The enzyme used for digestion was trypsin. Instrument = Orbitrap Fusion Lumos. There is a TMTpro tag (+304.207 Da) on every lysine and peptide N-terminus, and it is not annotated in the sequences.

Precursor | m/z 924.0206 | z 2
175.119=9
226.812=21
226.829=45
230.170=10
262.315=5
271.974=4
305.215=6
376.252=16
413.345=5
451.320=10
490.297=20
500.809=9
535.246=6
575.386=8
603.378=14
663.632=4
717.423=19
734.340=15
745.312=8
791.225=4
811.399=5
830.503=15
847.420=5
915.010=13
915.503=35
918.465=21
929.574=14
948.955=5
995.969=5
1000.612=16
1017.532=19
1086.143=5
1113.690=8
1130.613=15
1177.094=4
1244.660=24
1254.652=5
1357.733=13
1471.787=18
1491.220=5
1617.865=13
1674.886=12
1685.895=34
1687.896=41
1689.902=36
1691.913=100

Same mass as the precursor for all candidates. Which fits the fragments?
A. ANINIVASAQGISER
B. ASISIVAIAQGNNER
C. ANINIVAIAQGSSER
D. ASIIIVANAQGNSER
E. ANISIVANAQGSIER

Result: C, ANINIVAIAQGSSER. Count of matched b and y ions: 15 for A, 3 for B, 18 for C, 3 for D and 7 for E.

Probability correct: 99%
Annotated peaks: y(1) at 175.12, tag ion at 305.22, b(1) at 376.25, b(2) at 490.30, y(5) at 535.25, a(3) at 575.39, b(3) at 603.38, b(4) at 717.42, y(7) at 734.34, b(5) at 830.50, y(8) at 847.42, p-H2O(2+) at 915.01, p-NH3(2+) at 915.50, y(9) at 918.47, b(6) at 929.57, b(7) at 1000.61, y(10) at 1017.53, b(8) at 1113.69, y(11) at 1130.61, y(12) at 1244.66, y(13) at 1357.73, y(14) at 1471.79